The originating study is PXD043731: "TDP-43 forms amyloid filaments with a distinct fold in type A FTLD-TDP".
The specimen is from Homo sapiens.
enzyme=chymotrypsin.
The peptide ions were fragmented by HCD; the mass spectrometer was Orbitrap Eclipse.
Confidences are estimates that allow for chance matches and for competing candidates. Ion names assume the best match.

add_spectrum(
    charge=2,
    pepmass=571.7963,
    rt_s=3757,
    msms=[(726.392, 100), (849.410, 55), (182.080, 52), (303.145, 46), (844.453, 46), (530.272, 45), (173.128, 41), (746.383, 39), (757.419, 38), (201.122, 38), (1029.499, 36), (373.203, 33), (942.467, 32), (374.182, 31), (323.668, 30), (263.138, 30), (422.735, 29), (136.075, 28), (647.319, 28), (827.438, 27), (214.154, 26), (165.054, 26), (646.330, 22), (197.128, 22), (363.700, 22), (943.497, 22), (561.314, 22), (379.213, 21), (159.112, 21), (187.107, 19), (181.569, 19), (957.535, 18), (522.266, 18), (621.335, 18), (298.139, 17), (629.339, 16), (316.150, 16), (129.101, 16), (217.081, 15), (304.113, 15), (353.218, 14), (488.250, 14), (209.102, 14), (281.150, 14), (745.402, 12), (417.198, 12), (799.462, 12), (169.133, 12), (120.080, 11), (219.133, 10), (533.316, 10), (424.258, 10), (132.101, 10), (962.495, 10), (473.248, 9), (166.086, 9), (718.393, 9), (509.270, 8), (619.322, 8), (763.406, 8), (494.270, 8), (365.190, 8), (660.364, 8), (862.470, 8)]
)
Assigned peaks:
- 120.08: immonium F
- 166.09: y1
- 173.13: a2
- 201.12: b2
- 298.14: b3-H2O
- 303.15: y2
- 304.11: internal SDT
- 316.15: b3
- 353.22: internal PVGV
- 363.70: y7++
- 365.19: internal GVAH
- 374.18: y3
- 417.20: b4
- 424.26: internal PVGVA
- 473.25: y4
- 530.27: y5
- 561.31: internal PVGVAH
- 629.34: y6
- 726.39: y7
- 827.44: y8
- 942.47: y9
- 1029.50: y10
ID: LSDTPVGVAHF
Probability: 99%
Not ruled out: none
Modified residues: none
Chemical formula: C52H79N13O16
Matched intensity: 40%
Species: Homo sapiens
Measured neutral mass: 1141.578 Da
Stretches of unproven order: none